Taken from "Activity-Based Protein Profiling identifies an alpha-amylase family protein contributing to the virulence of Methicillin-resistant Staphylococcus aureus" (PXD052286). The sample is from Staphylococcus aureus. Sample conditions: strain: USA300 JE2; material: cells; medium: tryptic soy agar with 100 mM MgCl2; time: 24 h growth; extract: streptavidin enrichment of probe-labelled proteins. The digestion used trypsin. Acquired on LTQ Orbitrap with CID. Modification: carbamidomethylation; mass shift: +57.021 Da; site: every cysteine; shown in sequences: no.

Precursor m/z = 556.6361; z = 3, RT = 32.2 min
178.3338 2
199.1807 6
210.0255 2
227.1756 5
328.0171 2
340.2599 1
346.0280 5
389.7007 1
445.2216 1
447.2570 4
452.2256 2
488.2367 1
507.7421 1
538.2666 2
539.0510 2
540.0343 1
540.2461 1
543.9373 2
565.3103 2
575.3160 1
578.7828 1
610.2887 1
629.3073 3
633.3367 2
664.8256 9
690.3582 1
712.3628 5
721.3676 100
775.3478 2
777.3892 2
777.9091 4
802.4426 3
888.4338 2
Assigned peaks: a2 (199.18); b2 (227.18); b3 (340.26); y9²⁺ (578.78); y10²⁺ (629.31); y11²⁺ (664.83); y12-H2O²⁺ (712.36); y12²⁺ (721.37); y13²⁺ (777.91)
Putative peptide: IIIATPQQWMTHTK (90%)
Formula: C76H122N20O20S | Bond coverage: 5 of 13 | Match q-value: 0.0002 | Source protein: Ribitol-5-phosphate cytidylyltransferase 1 (tarI1, Q99WW8) | Organism: Staphylococcus aureus | Order not shown by the fragments: P6-K14